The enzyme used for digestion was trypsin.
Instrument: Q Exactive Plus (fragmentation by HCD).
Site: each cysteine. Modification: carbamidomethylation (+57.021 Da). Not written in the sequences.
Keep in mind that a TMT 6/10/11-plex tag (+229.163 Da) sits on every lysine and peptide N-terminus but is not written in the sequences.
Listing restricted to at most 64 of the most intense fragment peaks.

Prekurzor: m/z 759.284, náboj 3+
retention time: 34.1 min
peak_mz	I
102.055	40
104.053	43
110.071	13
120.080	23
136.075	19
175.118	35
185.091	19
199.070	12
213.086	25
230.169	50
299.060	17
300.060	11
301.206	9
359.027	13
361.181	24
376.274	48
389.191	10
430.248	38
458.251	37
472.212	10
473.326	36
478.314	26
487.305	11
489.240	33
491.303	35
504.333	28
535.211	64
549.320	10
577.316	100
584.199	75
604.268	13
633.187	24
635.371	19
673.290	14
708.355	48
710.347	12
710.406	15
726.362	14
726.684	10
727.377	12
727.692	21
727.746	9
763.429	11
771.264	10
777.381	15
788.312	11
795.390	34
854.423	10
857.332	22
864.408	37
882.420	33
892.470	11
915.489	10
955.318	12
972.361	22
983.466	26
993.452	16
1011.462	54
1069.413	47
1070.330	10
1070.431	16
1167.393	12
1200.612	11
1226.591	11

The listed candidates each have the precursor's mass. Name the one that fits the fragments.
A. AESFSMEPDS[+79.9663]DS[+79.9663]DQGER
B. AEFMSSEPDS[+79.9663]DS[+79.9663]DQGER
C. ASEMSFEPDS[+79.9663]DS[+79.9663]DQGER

Answer: B, AEFMSSEPDS[+79.9663]DS[+79.9663]DQGER. b and y ions matched to peaks: 10 for A, 13 for B and 9 for C.

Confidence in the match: very high, 99%
Peak identities: {"102.06": "immonium E", "104.05": "immonium M", "120.08": "immonium F", "175.12": "y1+", "185.09": "internal-PD-CO", "213.09": "internal-PD", "230.17": "intact tag", "301.21": "b1+", "361.18": "y3+", "430.25": "b2+", "472.21": "y4-NH3+", "489.24": "y4+", "549.32": "a3+", "577.32": "b3+", "584.20": "y10-H3PO4++", "604.27": "y5+", "633.19": "y10++", "673.29": "y6-H3PO4+", "708.36": "b4+", "771.26": "y6+", "777.38": "b5-H2O+", "788.31": "y7-H3PO4+", "795.39": "b5+", "854.42": "a6+", "864.41": "b6-H2O+", "882.42": "b6+", "955.32": "y8-H3PO4+", "983.47": "a7+", "993.45": "b7-H2O+", "1011.46": "b7+", "1070.33": "y9-H3PO4+", "1167.39": "y10-H3PO4+"}